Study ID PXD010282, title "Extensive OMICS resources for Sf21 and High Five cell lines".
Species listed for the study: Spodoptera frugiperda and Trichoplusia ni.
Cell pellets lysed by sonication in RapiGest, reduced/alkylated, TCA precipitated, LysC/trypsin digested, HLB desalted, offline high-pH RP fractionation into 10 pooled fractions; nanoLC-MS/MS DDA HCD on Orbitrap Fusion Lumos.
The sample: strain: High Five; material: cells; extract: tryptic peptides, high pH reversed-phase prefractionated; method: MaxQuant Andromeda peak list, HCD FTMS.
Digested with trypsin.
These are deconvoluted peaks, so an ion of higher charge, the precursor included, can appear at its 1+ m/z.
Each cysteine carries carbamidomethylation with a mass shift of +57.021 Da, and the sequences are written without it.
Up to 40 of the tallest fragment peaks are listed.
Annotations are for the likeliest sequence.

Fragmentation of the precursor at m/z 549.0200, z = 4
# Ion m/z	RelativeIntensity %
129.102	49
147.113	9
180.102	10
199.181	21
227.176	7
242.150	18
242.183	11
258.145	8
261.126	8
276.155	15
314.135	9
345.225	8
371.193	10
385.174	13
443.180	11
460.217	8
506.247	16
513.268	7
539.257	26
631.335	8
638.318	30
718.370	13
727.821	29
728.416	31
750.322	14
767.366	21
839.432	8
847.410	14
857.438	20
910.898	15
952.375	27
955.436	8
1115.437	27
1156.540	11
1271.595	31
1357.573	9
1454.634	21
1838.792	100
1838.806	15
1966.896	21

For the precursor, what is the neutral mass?
2192.051 Da, calculated as (m/z − 1.00728) × 4.

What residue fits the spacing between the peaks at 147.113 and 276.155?
The spacing of 129.042 matches glutamate (E), whose residue mass is 129.043.

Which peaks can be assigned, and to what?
[(1838.792, "y16"), (129.102, "y1-H2O"), (727.821, "y12²⁺"), (1115.437, "y9"), (952.375, "y8"), (1966.896, "y17"), (199.181, "a2"), (1454.634, "y12"), (506.247, "y4"), (276.155, "y2"), (910.898, "y16-H2O²⁺"), (750.322, "y6"), (385.174, "internal PGET"), (1357.573, "y11"), (147.113, "y1"), (258.145, "y2-H2O"), (227.176, "b2")]

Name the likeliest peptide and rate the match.
  LLKPGETPNKYSDDETEEK (99%)